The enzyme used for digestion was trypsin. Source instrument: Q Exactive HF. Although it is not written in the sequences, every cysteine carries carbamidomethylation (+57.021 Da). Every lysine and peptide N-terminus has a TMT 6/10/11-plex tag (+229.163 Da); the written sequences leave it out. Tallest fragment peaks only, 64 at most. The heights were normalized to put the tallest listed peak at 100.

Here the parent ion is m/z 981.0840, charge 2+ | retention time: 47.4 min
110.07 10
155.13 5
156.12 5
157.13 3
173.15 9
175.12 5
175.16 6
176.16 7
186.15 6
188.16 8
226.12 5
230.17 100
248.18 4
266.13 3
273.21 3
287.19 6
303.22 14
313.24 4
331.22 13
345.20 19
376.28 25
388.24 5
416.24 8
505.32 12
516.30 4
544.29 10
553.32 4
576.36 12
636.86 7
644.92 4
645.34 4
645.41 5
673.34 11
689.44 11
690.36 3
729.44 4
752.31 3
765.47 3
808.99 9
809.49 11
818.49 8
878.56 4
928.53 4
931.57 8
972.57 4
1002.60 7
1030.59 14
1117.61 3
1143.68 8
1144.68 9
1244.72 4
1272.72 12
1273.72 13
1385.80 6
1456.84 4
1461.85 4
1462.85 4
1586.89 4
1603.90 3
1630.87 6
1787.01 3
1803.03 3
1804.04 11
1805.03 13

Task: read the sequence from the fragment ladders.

With m/z 981.0840 and charge 2+, the precursor has a neutral mass of 1960.153 Da.

y ladder as read from the C-terminus, with water plus a proton (19.018) as the base:
y1 376.28: +357.26 = K(+229.16)
y2 505.32: +129.04 = E
y3 576.36: +71.04 = A
y4 689.44: +113.08 = L/I
y5 818.49: +129.05 = E
y6 931.57: +113.08 = L/I
Interval from the last y ion to the full peptide (MH+): 1029.59 = an unassigned stretch

b series, reading in from the N-terminus, initial value a proton (1.007):
b1 345.20: +344.19 = D with the terminal +229.16
b2 416.24: +71.04 = A
b3 544.29: +128.05 = Q
b4 673.34: +129.05 = E
b5 1030.59: +357.25 = K(+229.16)
b6 1143.68: +113.09 = L/I
b7 1272.72: +129.04 = E
b8 1385.80: +113.08 = L/I
b9 1456.84: +71.04 = A
What remains between the final b ion and the whole peptide (MH+, less water)? 486.31 = possibly E + K(+229.16)

The match is DAQEKLELAEK (calculated mass 1960.145 Da). The ladders do not distinguish L from I.

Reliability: 99%
Assignments: intact tag = 230.17 | b1 = 345.20 | y1 = 376.28 | a2 = 388.24 | b2 = 416.24 | y2 = 505.32 | a3 = 516.30 | b3 = 544.29 | y3 = 576.36 | b7(2+) = 636.86 | y7(2+) = 644.92 | a4 = 645.34 | b4 = 673.34 | y4 = 689.44 | internal-EKLE = 729.44 | y10(2+) = 808.99 | y10(2+) M+1 = 809.49 | y5 = 818.49 | y6 = 931.57 | p-NH3(2+) = 972.57 | a5 = 1002.60 | b5 = 1030.59 | b6 = 1143.68 | b6 M+1 = 1144.68 | a7 = 1244.72 | b7 = 1272.72 | b7 M+1 = 1273.72 | b8 = 1385.80 | b9 = 1456.84